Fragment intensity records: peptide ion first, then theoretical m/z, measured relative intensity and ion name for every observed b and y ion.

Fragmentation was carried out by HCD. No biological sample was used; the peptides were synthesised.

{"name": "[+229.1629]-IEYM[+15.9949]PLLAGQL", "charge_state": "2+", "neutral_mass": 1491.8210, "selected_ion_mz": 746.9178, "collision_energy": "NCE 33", "mz_array": [782.396, 992.532, 635.360, 1105.616, 1176.654, 260.160, 317.182, 343.254, 472.297, 1233.675, 388.219, 711.440, 501.303, 132.102, 879.448], "intensity_array": [1000, 290, 230, 210, 130, 80, 70, 70, 70, 70, 40, 40, 30, 20, 20], "annotation": ["b4+", "b6+", "b3+", "b7+", "b8+", "y2+", "y3+", "b1+", "b2+", "b9+", "y4+", "y7+", "y5+", "y1+", "b5+"]}

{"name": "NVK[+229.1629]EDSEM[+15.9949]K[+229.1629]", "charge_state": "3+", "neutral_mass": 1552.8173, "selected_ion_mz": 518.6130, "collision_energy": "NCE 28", "mz_array": [670.860, 523.311, 376.276, 214.119, 739.386, 652.354, 370.197, 408.227, 286.192, 815.446, 571.377, 262.159, 451.743, 516.264, 854.413, 326.681, 589.782, 983.455, 700.419, 350.713, 902.478, 427.710, 1031.521, 492.231], "intensity_array": [1000, 780, 610, 380, 380, 330, 310, 280, 260, 250, 240, 220, 140, 140, 130, 120, 100, 100, 90, 80, 70, 60, 60, 50], "annotation": ["y7++", "y2+", "y1+", "b2+", "y4+", "y3+", "y4++", "b5++", "b3++", "b5+", "b3+", "y2++", "b6++", "b7++", "y5+", "y3++", "b8++", "y6+", "b4+", "b4++", "b6+", "y5++", "b7+", "y6++"]}

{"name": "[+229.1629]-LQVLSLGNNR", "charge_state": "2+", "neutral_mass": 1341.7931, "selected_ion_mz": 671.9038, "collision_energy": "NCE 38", "mz_array": [343.254, 471.313, 570.381, 175.119, 683.465, 1000.553, 770.497, 773.426, 660.342, 872.495, 460.226, 573.310, 289.162, 940.603, 883.581, 1054.646, 403.205], "intensity_array": [1000, 980, 670, 590, 460, 420, 370, 330, 300, 250, 180, 120, 110, 100, 90, 60, 40], "annotation": ["b1+", "b2+", "b3+", "y1+", "b4+", "y9+", "b5+", "y7+", "y6+", "y8+", "y4+", "y5+", "y2+", "b7+", "b6+", "b8+", "y3+"]}